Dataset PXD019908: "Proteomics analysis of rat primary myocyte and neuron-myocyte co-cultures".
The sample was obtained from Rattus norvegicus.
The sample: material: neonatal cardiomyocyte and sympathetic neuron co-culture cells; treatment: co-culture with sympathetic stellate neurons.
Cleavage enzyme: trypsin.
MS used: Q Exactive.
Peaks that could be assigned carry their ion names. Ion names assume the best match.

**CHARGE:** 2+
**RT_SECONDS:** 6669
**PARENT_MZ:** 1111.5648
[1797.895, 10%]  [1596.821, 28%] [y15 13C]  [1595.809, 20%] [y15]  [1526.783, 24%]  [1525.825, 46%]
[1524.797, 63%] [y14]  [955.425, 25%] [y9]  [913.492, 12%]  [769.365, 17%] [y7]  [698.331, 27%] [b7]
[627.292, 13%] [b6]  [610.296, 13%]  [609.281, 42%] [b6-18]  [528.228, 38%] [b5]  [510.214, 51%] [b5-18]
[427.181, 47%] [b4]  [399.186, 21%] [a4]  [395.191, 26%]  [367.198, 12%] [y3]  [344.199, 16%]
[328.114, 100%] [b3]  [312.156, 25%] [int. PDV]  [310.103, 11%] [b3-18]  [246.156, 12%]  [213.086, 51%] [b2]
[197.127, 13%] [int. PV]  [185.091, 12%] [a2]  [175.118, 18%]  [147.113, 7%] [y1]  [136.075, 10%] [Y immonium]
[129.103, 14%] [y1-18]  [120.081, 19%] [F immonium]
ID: DPDVTVAPVFLLGESSVEYGK
Confidence: 99%
Elemental formula: C101H156N22O34
Theoretical neutral mass: 2221.1154 Da
Mass error: -0.2 ppm
Matched intensity: 79%
Bonds covered: 10 of 20
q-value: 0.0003
Organism: Rattus norvegicus